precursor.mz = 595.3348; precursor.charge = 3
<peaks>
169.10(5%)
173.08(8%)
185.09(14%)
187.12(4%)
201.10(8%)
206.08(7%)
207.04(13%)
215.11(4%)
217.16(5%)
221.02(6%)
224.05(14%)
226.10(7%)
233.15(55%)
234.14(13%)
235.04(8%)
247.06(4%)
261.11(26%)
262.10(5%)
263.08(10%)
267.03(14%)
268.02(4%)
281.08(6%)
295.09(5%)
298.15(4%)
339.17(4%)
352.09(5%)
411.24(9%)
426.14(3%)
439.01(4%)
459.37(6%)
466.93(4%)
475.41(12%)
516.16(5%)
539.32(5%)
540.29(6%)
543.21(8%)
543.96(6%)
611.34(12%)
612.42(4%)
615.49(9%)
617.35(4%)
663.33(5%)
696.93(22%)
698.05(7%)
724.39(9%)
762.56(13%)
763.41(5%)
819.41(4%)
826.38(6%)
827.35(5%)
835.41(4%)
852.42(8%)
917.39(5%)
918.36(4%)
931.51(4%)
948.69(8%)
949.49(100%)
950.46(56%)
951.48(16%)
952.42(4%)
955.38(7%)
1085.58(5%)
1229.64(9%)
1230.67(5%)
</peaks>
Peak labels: 185.09 -> y1 +R(+10.01) | 298.15 -> y2 +I | 411.24 -> y3 +I | 206.08 -> y3^2 | 540.29 -> y4 +E | 611.34 -> y5 +A | 724.39 -> y6 +I | 852.42 -> y7 +Q | 949.49 -> y8 +P | 475.41 -> y8^2 | 1085.58 -> y9 +K(+8.01) | 543.21 -> y9^2 | 1229.64 -> y11 +GS | 615.49 -> y11^2 | 696.93 -> y12^2 +Y | 762.56 -> y13^2 +M | 261.11 -> b2 +FL | 835.41 -> b7 | 281.08 -> y2-NH3 | 931.51 -> y8-H2O | 233.15 -> a2 | 612.42 -> y5+i | 950.46 -> y8+i | 1230.67 -> y11+i
Interpretation: FLMYGSK(+8.01)PQIAEIIR(+10.01)
Confidence: 99%
Other candidates: nothing close
Matched intensity: 62%
Cleavages seen: 12 of 14
Species: Homo sapiens
Order not shown by the fragments: F1-L2, G5-S6

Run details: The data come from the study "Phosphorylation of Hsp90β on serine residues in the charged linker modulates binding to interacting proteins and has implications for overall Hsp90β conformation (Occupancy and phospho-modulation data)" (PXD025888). The sample was obtained from Homo sapiens. Analysis was carried out on Orbitrap Fusion. MS2 resolution: low (0.5 m/z tolerance).